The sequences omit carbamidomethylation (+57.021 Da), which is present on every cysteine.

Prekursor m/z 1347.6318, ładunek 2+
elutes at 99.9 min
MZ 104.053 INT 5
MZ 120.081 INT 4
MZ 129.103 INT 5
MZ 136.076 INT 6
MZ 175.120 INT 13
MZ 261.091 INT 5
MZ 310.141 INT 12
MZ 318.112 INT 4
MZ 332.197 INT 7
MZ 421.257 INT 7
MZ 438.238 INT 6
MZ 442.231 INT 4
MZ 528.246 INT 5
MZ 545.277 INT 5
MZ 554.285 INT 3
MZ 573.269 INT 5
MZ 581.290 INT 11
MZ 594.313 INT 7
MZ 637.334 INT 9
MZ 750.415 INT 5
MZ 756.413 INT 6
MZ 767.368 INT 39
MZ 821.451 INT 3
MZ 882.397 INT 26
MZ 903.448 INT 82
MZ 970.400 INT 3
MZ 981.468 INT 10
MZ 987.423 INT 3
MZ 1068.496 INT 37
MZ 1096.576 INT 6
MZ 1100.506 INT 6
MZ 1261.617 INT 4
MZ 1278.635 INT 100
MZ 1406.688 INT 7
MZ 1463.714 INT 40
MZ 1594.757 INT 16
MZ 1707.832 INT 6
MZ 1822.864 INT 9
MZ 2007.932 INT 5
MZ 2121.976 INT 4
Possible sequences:
- AAMEGLNGQDLMGQPISVDWCFVR [0.99]
Modified residues: only the fixed ones
Molecular formula: C116H180N32O36S3
Calculated monoisotopic mass: 2693.2400 Da
Precursor mass error: +3.4 ppm
Bond coverage: 15 of 23
Protein's organism: Homo sapiens
Precursor neutral mass: 2693.249 Da
Residues the ladder does not order: A1-L6, G8-Q9, P15-I16, F22-V23
Assignments:
ion	m/z
y1	175.12
y3	421.26
y4	581.29
y5	767.37
y6	882.40
y7	981.47
y8	1068.50
y10	1278.64
y11	1406.69
y12	1463.71
y13	1594.76
y14	1707.83
y15	1822.86
y17	2007.93
y18	2121.98
b6	573.27
b10	987.42
b11	1100.51
y10-NH3	1261.62
b10-NH3	970.40
a6	545.28
internal ME	261.09
internal MEG	318.11
Imm-M	104.05
Imm-F	120.08

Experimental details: Derived from Homo sapiens. The sample: material: bladder tissue; method: LC-MS/MS, Q Exactive HF. Tandem mass spectra were obtained by HCD.